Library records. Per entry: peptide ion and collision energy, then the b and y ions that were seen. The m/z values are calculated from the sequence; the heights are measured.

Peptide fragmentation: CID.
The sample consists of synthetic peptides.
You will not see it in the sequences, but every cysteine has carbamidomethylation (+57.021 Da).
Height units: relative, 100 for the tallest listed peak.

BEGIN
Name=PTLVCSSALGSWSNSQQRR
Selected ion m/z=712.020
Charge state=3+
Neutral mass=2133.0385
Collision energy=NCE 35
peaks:
199.108 1 <b2>
230.143 1 <y3²⁺>
294.172 6 <y4²⁺>
312.192 4 <b3>
331.220 1 <y2>
337.688 1 <y5²⁺>
411.260 5 <b4>
438.226 1 <y7²⁺>
459.279 1 <y3>
531.265 1 <y8²⁺>
571.291 2 <b5>
587.337 1 <y4>
603.292 8 <y10²⁺>
658.323 2 <b6>
659.834 6 <y11²⁺>
674.369 3 <y5>
695.353 7 <y12²⁺>
738.869 9 <y13²⁺>
782.385 26 <y14²⁺>
788.412 1 <y6>
816.392 1 <b8>
862.400 100 <y15²⁺>
875.444 1 <y7>
929.476 2 <b9>
968.476 73 <y17²⁺>
980.471 1 <b18²⁺>
986.498 1 <b10>
1061.524 1 <y8>
1073.530 1 <b11>
1148.556 1 <y9>
1205.577 1 <y10>
1259.609 1 <b12>
1389.698 1 <y12>
1460.684 1 <b14>
END

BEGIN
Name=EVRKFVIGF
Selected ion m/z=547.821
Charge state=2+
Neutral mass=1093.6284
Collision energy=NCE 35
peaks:
166.086 6 <y1>
223.108 14 <y2>
229.118 1 <b2>
257.161 1 <b4²⁺>
330.695 1 <b5²⁺>
336.192 12 <y3>
355.715 1 <y6²⁺>
380.229 2 <b6²⁺>
385.219 3 <b3>
433.766 4 <y7²⁺>
435.260 2 <y4>
436.771 19 <b7²⁺>
465.282 16 <b8²⁺>
483.300 100 <y8²⁺>
513.314 5 <b4>
582.329 1 <y5>
660.383 9 <b5>
710.424 3 <y6>
759.451 44 <b6>
866.525 2 <y7>
872.535 20 <b7>
929.557 2 <b8>
965.593 1 <y8>
END

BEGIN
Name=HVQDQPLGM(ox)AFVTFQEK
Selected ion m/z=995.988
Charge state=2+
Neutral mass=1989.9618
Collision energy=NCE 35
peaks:
365.193 6 <b3>
404.214 5 <y3>
438.222 1 <b8²⁺>
480.220 48 <b4>
485.256 1 <y8²⁺>
511.740 2 <b9²⁺>
547.258 4 <b10²⁺>
551.282 18 <y4>
558.773 1 <y9²⁺>
587.284 1 <y10²⁺>
608.279 56 <b5>
620.793 1 <b11²⁺>
643.826 2 <y11²⁺>
652.330 54 <y5>
670.327 3 <b12²⁺>
692.352 5 <y12²⁺>
705.331 2 <b6>
720.851 2 <b13²⁺>
751.398 28 <y6>
756.382 2 <y13²⁺>
794.385 3 <b14²⁺>
813.895 1 <y14²⁺>
818.416 25 <b7>
858.414 5 <b15²⁺>
875.437 11 <b8>
877.925 13 <y15²⁺>
898.467 21 <y7>
922.935 20 <b16²⁺>
927.459 11 <y16²⁺>
969.504 28 <y8>
1022.472 13 <b9>
1093.510 16 <b10>
1116.539 9 <y9>
1173.561 33 <y10>
1240.578 17 <b11>
1286.645 5 <y11>
1339.646 53 <b12>
1383.698 100 <y12>
1440.694 15 <b13>
1511.756 31 <y13>
1587.762 10 <b14>
1626.783 18 <y14>
1715.821 7 <b15>
1754.842 21 <y15>
1844.864 5 <b16>
1853.910 1 <y16>
END

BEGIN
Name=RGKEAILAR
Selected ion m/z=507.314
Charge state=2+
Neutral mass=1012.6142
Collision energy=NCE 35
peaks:
175.119 80 <y1>
214.130 6 <b2>
236.137 2 <b4²⁺>
246.156 8 <y2>
272.184 5 <y5²⁺>
328.198 6 <b6²⁺>
336.706 4 <y6²⁺>
342.225 50 <b3>
359.240 23 <y3>
420.259 15 <b8²⁺>
429.264 47 <y8²⁺>
471.267 52 <b4>
472.324 38 <y4>
542.305 10 <b5>
543.361 100 <y5>
655.389 36 <b6>
672.404 21 <y6>
768.473 44 <b7>
800.499 30 <y7>
839.510 97 <b8>
857.520 75 <y8>
END

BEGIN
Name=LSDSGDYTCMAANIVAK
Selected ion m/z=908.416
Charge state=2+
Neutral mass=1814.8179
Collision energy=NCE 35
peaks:
316.150 1 <b3>
317.218 10 <y3>
403.182 2 <b4>
409.234 1 <y8²⁺>
430.302 8 <y4>
460.204 2 <b5>
489.249 1 <y9²⁺>
544.345 19 <y5>
575.231 11 <b6>
615.382 38 <y6>
621.305 3 <y11²⁺>
678.818 2 <y12²⁺>
686.420 35 <y7>
707.329 1 <y13²⁺>
738.294 16 <b7>
750.845 11 <y14²⁺>
808.358 11 <y15²⁺>
817.460 28 <y8>
839.342 20 <b8>
851.874 11 <y16²⁺>
977.491 66 <y9>
999.372 10 <b9>
1078.538 100 <y10>
1130.413 14 <b10>
1201.450 16 <b11>
1241.602 49 <y11>
1272.487 9 <b12>
1356.629 17 <y12>
1386.530 9 <b13>
1413.650 18 <y13>
1499.614 24 <b14>
1500.682 13 <y14>
1598.682 20 <b15>
1615.709 3 <y15>
1669.720 11 <b16>
1702.741 1 <y16>
END

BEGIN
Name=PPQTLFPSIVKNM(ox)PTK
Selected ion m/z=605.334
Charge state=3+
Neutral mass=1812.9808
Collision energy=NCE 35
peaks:
195.113 2 <b2>
248.160 3 <y2>
303.649 1 <y5²⁺>
323.171 8 <b3>
345.213 33 <y3>
367.697 18 <y6²⁺>
417.231 41 <y7²⁺>
424.219 9 <b4>
473.773 19 <y8²⁺>
492.249 26 <y4>
517.289 3 <y9²⁺>
537.303 28 <b5>
565.816 83 <y10²⁺>
639.350 33 <y11²⁺>
661.877 12 <b12²⁺>
684.372 96 <b6>
695.892 14 <y12²⁺>
734.387 100 <y6>
735.395 49 <b13²⁺>
746.416 63 <y13²⁺>
781.424 4 <b7>
783.921 5 <b14²⁺>
810.445 22 <y14²⁺>
833.455 82 <y7>
834.445 66 <b15²⁺>
858.971 69 <y15²⁺>
868.456 51 <b8>
946.539 15 <y8>
981.540 68 <b9>
1033.571 10 <y9>
1080.609 46 <b10>
1130.624 14 <y10>
1208.704 2 <b11>
1277.692 2 <y11>
1322.747 1 <b12>
1469.782 1 <b13>
1491.824 1 <y13>
END